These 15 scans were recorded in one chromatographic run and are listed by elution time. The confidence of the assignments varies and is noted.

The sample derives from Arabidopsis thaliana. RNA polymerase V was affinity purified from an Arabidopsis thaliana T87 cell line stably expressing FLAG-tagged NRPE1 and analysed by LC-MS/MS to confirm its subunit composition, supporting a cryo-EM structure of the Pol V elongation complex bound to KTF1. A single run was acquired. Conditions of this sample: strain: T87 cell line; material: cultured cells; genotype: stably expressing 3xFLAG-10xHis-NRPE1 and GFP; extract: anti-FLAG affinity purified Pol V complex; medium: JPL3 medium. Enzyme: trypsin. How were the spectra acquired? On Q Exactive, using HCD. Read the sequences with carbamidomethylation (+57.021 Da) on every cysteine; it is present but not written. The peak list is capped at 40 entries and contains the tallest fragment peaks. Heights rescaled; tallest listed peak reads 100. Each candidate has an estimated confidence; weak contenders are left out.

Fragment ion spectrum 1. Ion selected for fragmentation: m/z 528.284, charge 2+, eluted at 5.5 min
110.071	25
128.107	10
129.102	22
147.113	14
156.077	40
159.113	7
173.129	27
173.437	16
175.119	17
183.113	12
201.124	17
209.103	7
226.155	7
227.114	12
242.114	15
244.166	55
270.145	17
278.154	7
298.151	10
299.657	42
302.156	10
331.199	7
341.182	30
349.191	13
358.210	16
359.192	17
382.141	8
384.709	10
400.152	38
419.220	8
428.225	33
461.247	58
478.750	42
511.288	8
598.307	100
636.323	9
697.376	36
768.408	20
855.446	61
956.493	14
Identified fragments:
mz,ion
110.07,imm(H)
173.13,a2
175.12,y1
183.11,b2-H2O
201.12,b2
270.15,b3-H2O
299.66,y5++
331.20,a4
341.18,b4-H2O
349.19,y6++
359.19,b4
384.71,y7++
419.22,y8-H2O++
428.23,y8++
461.25,y4
478.75,y9++
598.31,y5
697.38,y6
768.41,y7
855.45,y8
956.49,y9
Putative peptide: VTSAVHGTQR (confidence 99%)

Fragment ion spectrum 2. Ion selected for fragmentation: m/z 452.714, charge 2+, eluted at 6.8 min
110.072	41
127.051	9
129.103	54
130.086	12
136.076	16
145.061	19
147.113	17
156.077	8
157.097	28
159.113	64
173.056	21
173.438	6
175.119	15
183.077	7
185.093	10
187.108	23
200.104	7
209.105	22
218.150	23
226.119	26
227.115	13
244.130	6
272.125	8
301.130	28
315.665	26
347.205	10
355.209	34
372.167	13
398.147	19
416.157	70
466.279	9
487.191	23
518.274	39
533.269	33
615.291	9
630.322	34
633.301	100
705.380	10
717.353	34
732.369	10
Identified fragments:
mz,ion
110.07,imm(H)
129.10,y1-H2O
130.09,y1-NH3
136.08,imm(Y)
145.06,a2
147.11,y1
173.06,b2
218.15,y2
244.13,a3
272.13,b3
355.21,y3
372.17,internal-YHA
416.16,internal-DYH
518.27,y4
615.29,y5-H2O
633.30,y5
732.37,y6
Putative peptide: DGVDYHAK (confidence 99%)

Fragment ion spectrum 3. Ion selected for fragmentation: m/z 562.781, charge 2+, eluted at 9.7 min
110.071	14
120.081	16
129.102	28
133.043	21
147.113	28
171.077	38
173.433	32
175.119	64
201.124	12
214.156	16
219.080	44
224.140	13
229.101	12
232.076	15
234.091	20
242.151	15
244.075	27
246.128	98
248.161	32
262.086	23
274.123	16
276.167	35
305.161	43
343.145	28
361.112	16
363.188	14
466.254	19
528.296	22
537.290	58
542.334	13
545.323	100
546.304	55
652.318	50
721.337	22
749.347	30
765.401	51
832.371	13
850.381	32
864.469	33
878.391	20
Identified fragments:
mz,ion
110.07,imm(H)
129.10,y1-H2O
133.04,imm(C(cam))
147.11,y1
542.33,y5
832.37,b8-H2O
850.38,b8
Putative peptide: GLDHCPGLQK (confidence 90%)

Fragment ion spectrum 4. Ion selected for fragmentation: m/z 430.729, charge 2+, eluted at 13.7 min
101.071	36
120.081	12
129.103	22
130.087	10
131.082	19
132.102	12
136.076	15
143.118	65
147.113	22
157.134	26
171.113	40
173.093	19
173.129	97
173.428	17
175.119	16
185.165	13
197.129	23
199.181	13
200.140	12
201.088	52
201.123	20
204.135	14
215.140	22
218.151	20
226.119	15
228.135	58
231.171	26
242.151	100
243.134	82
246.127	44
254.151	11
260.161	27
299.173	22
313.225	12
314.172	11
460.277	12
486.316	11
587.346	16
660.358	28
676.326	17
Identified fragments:
mz,ion
157.13,a2
175.12,y1
676.33,y6
Putative peptide: ALDLDSAR (confidence 65%) / SLAGDVNGK (confidence 5%) / anything else (confidence 30%)

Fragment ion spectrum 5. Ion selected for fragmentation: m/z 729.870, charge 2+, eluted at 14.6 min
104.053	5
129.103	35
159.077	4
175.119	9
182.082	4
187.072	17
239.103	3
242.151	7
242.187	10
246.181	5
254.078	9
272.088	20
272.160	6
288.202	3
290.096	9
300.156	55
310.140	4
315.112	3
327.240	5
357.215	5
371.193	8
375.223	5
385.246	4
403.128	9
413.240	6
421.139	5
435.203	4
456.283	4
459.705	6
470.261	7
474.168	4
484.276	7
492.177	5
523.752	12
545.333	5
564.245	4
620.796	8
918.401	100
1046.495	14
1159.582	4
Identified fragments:
mz,ion
104.05,imm(M)
159.08,a2
175.12,y1
187.07,b2
242.19,internal-LK
272.16,a3
300.16,b3
385.25,a4
413.24,b4
435.20,y3
459.71,y7++
523.75,y8++
564.25,y4
918.40,y7
1046.50,y8
1159.58,y9
Putative peptide: GELLKPQEEMER (confidence 99%)

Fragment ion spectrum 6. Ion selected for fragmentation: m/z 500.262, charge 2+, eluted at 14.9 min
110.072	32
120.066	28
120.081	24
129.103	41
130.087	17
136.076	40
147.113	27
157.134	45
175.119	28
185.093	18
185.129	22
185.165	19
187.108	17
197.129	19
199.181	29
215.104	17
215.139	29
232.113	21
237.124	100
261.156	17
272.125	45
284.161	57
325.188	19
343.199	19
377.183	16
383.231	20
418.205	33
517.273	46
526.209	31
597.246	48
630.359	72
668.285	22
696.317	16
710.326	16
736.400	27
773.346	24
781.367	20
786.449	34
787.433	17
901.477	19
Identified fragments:
mz,ion
129.10,y1-H2O
130.09,y1-NH3
136.08,imm(Y)
147.11,y1
187.11,y2-NH3
199.18,a2
773.35,y6
Putative peptide: ILYENYGK (confidence 90%)

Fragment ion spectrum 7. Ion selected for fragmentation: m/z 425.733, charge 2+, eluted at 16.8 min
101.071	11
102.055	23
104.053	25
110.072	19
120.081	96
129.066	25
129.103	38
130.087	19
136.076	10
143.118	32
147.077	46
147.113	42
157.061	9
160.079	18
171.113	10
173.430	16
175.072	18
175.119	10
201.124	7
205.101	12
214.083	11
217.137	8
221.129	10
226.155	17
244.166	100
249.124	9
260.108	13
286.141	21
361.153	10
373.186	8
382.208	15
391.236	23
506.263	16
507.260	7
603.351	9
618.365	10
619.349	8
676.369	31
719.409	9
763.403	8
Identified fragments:
mz,ion
101.07,imm(Q)
104.05,imm(M)
129.10,y1-H2O
130.09,y1-NH3
147.11,y1
205.10,a2
244.17,y4++
361.15,internal-TMQ
618.37,y5
719.41,y6
Putative peptide: MTMQLVK (confidence 85%) / anything else (confidence 15%)

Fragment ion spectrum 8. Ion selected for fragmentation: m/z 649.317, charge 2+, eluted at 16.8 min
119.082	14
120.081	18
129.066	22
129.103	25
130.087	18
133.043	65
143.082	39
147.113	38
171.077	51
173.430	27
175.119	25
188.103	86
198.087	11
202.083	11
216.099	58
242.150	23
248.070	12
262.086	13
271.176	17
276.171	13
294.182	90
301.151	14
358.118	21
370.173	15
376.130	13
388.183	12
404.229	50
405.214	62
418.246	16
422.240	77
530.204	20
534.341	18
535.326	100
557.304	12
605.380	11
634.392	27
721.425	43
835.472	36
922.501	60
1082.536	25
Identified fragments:
mz,ion
120.08,imm(F)
129.10,y1-H2O
130.09,y1-NH3
133.04,imm(C(cam))
147.11,y1
188.10,a2
198.09,b2-H2O
202.08,internal-SN
216.10,b2
242.15,internal-IQ
248.07,internal-CS
262.09,internal-TC
276.17,y2-H2O
294.18,y2
301.15,internal-NSV
358.12,b3-H2O
376.13,b3
388.18,internal-SNSV
404.23,y3-H2O
405.21,y3-NH3
422.24,y3
535.33,y4
634.39,y5
721.43,y6
835.47,y7
922.50,y8
1082.54,y9
Putative peptide: NTCSNSVIQFK (confidence 99%)

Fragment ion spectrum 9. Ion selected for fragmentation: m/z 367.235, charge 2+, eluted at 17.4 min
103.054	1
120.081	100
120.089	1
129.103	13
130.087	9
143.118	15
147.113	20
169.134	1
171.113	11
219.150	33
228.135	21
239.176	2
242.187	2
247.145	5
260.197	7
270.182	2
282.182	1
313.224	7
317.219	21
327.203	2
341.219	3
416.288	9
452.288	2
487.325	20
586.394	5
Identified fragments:
mz,ion
120.08,imm(F)
129.10,y1-H2O
130.09,y1-NH3
143.12,internal-VA-CO
147.11,y1
171.11,internal-VA
219.15,a2
228.14,internal-AVG
242.19,y2-H2O
247.15,b2
260.20,y2
270.18,internal-VAV
317.22,y3
327.20,internal-VAVG
341.22,internal-AVGL
416.29,y4
487.33,y5
586.39,y6
Putative peptide: FVAVGLK (confidence 99%)

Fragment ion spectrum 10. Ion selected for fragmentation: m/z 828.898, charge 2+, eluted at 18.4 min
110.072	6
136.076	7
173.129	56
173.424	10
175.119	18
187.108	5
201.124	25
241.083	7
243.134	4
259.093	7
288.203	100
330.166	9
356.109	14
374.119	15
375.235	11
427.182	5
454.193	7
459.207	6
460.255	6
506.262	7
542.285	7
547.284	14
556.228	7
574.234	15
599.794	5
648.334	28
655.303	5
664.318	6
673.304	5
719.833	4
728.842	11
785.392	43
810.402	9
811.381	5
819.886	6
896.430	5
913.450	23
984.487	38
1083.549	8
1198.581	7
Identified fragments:
mz,ion
110.07,imm(H)
173.13,a2
175.12,y1
201.12,b2
241.08,internal-EE-H2O
243.13,internal-IE
259.09,internal-EE
288.20,y2
330.17,b3
356.11,internal-EED-H2O
374.12,internal-EED
459.21,b4
460.26,y4
542.29,y10++
547.28,y5
556.23,b5-H2O
574.23,b5
599.79,y11++
648.33,y6
664.32,y12++
673.30,b6
719.83,y13-H2O++
728.84,y13++
785.39,y7
819.89,prec-H2O++
896.43,y8-NH3
913.45,y8
984.49,y9
1083.55,y10
1198.58,y11
Putative peptide: SIEEDVAQHTSGDLR (confidence 99%)

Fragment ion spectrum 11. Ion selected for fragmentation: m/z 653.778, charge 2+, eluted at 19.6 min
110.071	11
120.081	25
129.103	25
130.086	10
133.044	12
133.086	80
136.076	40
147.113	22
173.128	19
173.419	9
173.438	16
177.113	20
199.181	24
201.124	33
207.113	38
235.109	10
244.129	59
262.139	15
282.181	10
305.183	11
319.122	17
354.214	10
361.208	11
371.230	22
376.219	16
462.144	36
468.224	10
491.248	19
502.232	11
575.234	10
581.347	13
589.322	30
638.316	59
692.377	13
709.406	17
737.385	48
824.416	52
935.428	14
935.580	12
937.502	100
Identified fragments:
mz,ion
129.10,y1-H2O
130.09,y1-NH3
133.04,imm(C(cam))
136.08,imm(Y)
147.11,y1
207.11,a2
235.11,b2
Putative peptide: AYDYCMENLK (confidence 60%) / anything else (confidence 40%)

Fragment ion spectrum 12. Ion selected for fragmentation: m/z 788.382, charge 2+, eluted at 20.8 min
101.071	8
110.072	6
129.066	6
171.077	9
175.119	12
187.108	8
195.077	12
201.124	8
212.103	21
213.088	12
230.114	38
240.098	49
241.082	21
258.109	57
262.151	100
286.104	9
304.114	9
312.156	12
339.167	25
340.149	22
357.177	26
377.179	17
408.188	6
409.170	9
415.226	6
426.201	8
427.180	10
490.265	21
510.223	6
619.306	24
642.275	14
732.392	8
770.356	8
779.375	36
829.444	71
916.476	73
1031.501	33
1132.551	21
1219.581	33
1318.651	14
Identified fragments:
mz,ion
101.07,a1
175.12,y1
187.11,internal-VS
230.11,a2
240.10,b2-H2O
241.08,b2-NH3
258.11,b2
262.15,y2
286.10,internal-STD-H2O
304.11,internal-STD
339.17,b3-H2O
340.15,b3-NH3
357.18,b3
377.18,y3
415.23,y7++
426.20,b4-H2O
427.18,b4-NH3
490.27,y4
619.31,y5
642.28,b6-H2O
732.39,y6
779.38,prec-H2O++
829.44,y7
916.48,y8
1031.50,y9
1132.55,y10
1219.58,y11
1318.65,y12
Putative peptide: QEVSTDSPIELDSR (confidence 99%)

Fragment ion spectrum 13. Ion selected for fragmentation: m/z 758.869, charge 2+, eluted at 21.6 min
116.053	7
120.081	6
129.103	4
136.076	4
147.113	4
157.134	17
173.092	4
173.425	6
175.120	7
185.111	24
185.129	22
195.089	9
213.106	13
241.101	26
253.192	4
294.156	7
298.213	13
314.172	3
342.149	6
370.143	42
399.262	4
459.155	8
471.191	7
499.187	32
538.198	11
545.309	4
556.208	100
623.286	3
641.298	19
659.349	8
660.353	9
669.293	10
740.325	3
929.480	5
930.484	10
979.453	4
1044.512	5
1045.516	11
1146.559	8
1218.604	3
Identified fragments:
mz,ion
120.08,imm(F)
175.12,y1
195.09,b2
294.16,b3
979.45,y9
Putative peptide: GHVMLFETPDASGR (confidence 90%)

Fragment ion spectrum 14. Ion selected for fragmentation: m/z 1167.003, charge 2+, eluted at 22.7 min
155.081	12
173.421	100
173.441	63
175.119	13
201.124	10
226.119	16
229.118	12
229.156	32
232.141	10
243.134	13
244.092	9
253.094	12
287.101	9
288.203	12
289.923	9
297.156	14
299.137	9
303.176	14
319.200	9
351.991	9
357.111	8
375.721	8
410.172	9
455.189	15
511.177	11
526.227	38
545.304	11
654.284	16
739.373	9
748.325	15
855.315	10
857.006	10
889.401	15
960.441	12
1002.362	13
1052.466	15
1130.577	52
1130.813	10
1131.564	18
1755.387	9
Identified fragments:
mz,ion
175.12,y1
226.12,internal-PGA
232.14,y2
297.16,internal-PGAA
303.18,y3
455.19,b6
526.23,b7
545.30,y5
654.28,b9
889.40,y9
960.44,y10
1052.47,y23++
Putative peptide: GGDPGAAGAEEGEFGAAGGDDLEAGR (confidence 90%)

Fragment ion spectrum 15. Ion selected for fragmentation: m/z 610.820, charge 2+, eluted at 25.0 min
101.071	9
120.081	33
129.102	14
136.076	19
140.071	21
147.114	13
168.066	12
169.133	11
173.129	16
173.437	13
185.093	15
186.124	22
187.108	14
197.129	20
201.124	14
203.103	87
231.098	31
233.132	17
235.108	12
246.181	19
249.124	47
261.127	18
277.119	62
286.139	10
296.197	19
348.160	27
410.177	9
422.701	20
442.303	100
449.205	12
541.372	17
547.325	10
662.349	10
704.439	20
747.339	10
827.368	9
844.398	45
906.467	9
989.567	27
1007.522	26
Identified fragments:
mz,ion
186.12,a2
547.33,y5
662.35,y6
906.47,y8
1007.52,y9
Putative peptide: NVTMLDIASTR (confidence 90%)